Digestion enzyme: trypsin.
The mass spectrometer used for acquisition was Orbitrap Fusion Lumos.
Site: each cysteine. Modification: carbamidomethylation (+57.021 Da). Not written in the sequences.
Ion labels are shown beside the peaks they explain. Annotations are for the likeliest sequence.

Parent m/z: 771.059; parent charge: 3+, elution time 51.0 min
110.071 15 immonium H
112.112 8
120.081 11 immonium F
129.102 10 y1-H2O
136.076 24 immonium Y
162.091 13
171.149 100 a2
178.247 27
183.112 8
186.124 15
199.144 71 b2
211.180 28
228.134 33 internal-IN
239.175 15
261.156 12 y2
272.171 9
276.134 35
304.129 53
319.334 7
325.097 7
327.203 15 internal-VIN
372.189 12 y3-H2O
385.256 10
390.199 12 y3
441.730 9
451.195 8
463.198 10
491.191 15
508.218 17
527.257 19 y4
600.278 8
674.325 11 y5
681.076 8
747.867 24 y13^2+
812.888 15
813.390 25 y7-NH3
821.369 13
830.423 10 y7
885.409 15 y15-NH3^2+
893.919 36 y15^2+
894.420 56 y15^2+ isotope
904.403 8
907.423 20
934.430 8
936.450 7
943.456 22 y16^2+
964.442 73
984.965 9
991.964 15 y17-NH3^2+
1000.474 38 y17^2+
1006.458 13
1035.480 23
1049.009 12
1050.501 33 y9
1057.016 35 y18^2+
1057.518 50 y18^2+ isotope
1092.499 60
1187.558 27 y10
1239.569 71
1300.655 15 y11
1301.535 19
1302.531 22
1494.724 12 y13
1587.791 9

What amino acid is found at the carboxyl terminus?
K (lysine).

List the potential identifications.
VVINVYEGHLHGYGVFHENK
Confidence: confident
Alternative assignments: none close

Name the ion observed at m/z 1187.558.
m/z 1187.558 = y10; the last 10 residues (HGYGVFHENK), charge 1+.

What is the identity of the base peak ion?
The ion at m/z 171.149 is a2, corresponding to the first 2 residues (VV), charge 1+, minus CO.

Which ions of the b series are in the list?
b2.

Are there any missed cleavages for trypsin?
None.